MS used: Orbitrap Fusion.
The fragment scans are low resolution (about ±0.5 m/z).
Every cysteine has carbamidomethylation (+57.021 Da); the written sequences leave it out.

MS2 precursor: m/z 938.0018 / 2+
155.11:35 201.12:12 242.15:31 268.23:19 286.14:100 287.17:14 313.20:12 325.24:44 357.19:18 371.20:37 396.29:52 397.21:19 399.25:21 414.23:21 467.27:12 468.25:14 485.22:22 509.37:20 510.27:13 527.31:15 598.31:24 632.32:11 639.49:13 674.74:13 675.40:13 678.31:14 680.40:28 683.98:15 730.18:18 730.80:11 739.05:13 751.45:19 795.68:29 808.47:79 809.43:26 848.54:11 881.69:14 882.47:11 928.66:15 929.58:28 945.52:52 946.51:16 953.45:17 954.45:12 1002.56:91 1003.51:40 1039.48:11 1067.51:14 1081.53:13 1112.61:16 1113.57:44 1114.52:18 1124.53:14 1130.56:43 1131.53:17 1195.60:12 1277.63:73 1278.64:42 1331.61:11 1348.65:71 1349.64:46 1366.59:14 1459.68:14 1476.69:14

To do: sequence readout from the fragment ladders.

The precursor appears at m/z 938.0018 with charge 2+; its neutral mass is 1873.989 Da.

The y series is read from the C-terminus and starts from water plus a proton (19.018):
y ion 155.11: +136.09 = residues not identified by this step
y ion 268.23: +113.12 = L/I
y ion 325.24: +57.01 = G
y ion 396.29: +71.05 = A
y ion 509.37: +113.08 = L/I
y ion 680.40: +171.03 = a gap consistent with G + N
y ion 751.45: +71.05 = A
y ion 808.47: +57.02 = G
y ion 945.52: +137.05 = H
y ion 1002.56: +57.04 = G
y ion 1130.56: +128.00 = K/Q
y ion 1277.63: +147.07 = F
y ion 1348.65: +71.02 = A
y ion 1476.69: +128.04 = K/Q
Taking the last y ion from MH+ leaves 398.31 = residues not identified by this step

Take a proton (1.007) as the start and read the b series from the N-terminus:
b ion 286.14: +285.13 = a gap consistent with E + R, or V + W
b ion 399.25: +113.11 = L/I
b ion 527.31: +128.06 = K/Q
b ion 598.31: +71.00 = A
b ion 1067.51: +469.20 = residues not identified by this step
b ion 1124.53: +57.02 = G
b ion 1195.60: +71.07 = A
b ion 1366.59: +170.99 = a gap consistent with G + N

Sequence with mass gaps: {285.13}L(K/Q)AF(K/Q)GHGA{170.99}LAGL{136.09}. Leu and Ile weigh the same, so both are written L.

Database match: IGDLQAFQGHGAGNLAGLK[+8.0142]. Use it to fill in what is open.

285.13 Da is IGD, whose residues add up to 285.132.
170.99 Da is GN, whose residues add up to 171.064.
136.09 Da is K[+8.0142], whose residues add up to 136.109.
Whole peptide: calculated 1873.989 Da, measured 1873.989.

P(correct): 0.99
Explained peaks:
- 155.11: y1
- 268.23: y2
- 286.14: b3
- 325.24: y3
- 371.20: a4
- 396.29: y4
- 397.21: y4 M+1
- 399.25: b4
- 509.37: y5
- 527.31: b5
- 598.31: b6
- 639.49: y13^2+
- 680.40: y7
- 683.98: b14^2+
- 739.05: y15^2+
- 751.45: y8
- 808.47: y9
- 809.43: y9 M+1
- 881.69: y18^2+
- 945.52: y10
- 946.51: y10 M+1
- 1002.56: y11
- 1003.51: y11 M+1
- 1039.48: a10
- 1067.51: b10
- 1112.61: y12-H2O
- 1113.57: y12-NH3
- 1114.52: y12-NH3 M+1
- 1124.53: b11
- 1130.56: y12
- 1131.53: y12 M+1
- 1195.60: b12
- 1277.63: y13
- 1278.64: y13 M+1
- 1348.65: y14
- 1349.64: y14 M+1
- 1366.59: b14
- 1476.69: y15